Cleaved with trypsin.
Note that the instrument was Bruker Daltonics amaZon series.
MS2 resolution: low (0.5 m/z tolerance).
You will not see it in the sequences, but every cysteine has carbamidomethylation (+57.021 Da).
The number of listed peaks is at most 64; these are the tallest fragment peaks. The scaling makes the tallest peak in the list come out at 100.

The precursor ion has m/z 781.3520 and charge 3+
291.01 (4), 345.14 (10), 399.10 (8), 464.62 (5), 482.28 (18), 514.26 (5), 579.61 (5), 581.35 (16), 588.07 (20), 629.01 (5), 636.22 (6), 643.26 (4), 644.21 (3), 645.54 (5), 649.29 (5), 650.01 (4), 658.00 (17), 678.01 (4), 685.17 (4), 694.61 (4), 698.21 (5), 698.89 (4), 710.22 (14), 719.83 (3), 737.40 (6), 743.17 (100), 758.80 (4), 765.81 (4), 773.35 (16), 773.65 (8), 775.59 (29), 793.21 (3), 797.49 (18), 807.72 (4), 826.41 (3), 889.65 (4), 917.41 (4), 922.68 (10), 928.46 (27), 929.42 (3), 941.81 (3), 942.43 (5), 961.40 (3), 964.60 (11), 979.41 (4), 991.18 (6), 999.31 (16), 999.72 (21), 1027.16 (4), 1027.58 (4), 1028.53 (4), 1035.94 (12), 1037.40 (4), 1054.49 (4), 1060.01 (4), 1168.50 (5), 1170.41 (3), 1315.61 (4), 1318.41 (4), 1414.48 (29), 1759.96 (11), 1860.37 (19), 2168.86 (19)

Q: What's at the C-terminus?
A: R = arginine.

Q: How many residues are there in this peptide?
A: Number of residues: 20.

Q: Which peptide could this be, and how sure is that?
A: DRPEGMGYFDFVMSEVHGLR, 99%

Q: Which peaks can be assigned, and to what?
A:
ion	m/z
y5²⁺	291.01
y3	345.14
y7²⁺	399.10
y8²⁺	464.62
y4	482.28
y9²⁺	514.26
y5	581.35
y10²⁺	588.07
y11-H2O²⁺	636.22
y11²⁺	645.54
b11-H2O²⁺	649.29
b11²⁺	658.00
b12-H2O²⁺	698.89
y6	710.22
b7 or y19³⁺	743.17
b13²⁺	773.35
parent-H2O³⁺	775.59
y7	797.49
b14-H2O²⁺	807.72
y16²⁺ or b16-NH3²⁺	922.68
y8	928.46
y8 13C	929.42
b17²⁺	999.72
y18²⁺	1035.94
b10	1168.50
b11	1315.61
b12	1414.48